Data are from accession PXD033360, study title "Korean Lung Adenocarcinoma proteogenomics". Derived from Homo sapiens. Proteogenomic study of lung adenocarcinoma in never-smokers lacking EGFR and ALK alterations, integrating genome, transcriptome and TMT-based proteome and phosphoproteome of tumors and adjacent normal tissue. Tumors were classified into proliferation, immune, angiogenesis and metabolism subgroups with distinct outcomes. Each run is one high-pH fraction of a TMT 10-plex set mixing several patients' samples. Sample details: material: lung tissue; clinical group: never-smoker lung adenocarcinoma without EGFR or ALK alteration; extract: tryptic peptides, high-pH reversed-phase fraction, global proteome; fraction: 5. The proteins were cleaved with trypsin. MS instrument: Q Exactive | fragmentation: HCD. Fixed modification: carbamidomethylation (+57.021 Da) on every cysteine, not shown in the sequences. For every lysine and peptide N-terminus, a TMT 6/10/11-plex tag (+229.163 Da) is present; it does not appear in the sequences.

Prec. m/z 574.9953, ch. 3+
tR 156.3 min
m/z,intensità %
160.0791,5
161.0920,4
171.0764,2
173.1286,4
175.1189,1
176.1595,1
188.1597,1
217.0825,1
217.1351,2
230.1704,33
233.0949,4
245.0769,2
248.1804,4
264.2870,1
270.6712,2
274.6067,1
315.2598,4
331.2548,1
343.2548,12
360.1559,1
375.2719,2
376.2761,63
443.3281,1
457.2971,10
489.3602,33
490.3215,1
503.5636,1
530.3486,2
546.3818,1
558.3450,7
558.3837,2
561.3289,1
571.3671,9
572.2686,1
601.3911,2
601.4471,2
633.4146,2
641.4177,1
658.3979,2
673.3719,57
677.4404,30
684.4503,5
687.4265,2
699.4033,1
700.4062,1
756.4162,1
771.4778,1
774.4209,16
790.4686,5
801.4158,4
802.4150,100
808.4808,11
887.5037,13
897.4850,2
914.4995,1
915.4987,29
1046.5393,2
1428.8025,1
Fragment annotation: int. TD = 217.0825 | intact tag = 230.1704 | int. MT = 233.0949 | int. DE = 245.0769 | a1 = 315.2598 | b1 = 343.2548 | y1 = 376.2761 | b2 = 457.2971 | y2 = 489.3602 | a3 = 530.3486 | b3 = 558.3450 | y3-H2O = 558.3837 | b4 = 673.3719 | y4 = 677.4404 | a5 = 774.4209 | y5-H2O = 790.4686 | b5 = 802.4150 | y5 = 808.4808 | a6 = 887.5037 | b6-H2O = 897.4850 | b6 = 915.4987 | b7 = 1046.5393
Peptide call: INTDEIMTSLK [99%]
Modifications: only the fixed ones
Elemental formula: C69[13C]8H133N15[15N]2O24S
Bonds covered: 9 of 10
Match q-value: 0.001
Neutral mass: 1721.964 Da
Order not shown by the fragments: T8-S9